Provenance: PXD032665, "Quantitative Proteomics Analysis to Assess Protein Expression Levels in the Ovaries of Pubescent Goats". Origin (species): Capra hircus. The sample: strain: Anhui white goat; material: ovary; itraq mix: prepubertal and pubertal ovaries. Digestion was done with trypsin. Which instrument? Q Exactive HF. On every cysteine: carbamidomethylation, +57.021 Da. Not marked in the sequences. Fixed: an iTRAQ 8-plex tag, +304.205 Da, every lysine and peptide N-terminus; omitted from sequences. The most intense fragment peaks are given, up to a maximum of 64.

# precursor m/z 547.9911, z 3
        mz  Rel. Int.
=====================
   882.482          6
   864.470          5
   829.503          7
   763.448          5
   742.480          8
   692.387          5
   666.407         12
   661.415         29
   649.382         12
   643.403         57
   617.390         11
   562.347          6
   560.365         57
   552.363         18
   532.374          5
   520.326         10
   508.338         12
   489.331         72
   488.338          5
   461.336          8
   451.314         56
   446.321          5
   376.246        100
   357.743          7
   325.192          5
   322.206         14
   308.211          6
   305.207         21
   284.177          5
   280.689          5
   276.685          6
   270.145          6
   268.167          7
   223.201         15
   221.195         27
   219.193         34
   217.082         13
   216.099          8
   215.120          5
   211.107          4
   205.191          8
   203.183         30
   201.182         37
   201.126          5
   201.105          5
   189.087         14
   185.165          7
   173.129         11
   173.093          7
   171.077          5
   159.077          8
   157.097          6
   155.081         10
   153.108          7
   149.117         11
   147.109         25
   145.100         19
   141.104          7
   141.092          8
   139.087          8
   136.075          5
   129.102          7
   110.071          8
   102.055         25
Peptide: AIATVSENTK - 99%
PTMs: only the fixed ones
Formula: C57[13C]14H124N18[15N]2O23
Monoisotopic mass: 1640.9559 Da
Error: -2.7 ppm
Cleavages seen: 8 of 9
Measured neutral mass: 1640.951 Da
Order not shown by the fragments: S6-E7
Peak assignments:
m/z 376.246: b1
m/z 489.331: b2
m/z 643.403: b4-H2O
m/z 560.365: b3
m/z 451.314: y1
m/z 661.415: b4
m/z 102.055: immonium E
m/z 552.363: y2
m/z 189.087: internal SE-CO
m/z 217.082: internal SE
m/z 666.407: y3
m/z 649.382: y3-NH3
m/z 155.081: internal AT-H2O
m/z 742.480: b5-H2O
m/z 461.336: a2
m/z 216.099: internal NT
m/z 829.503: b6-H2O
m/z 268.167: y2-NH3++
m/z 173.093: internal AT
m/z 276.685: y2++
m/z 882.482: y5
m/z 325.192: y3-NH3++
m/z 532.374: a3
m/z 864.470: y5-H2O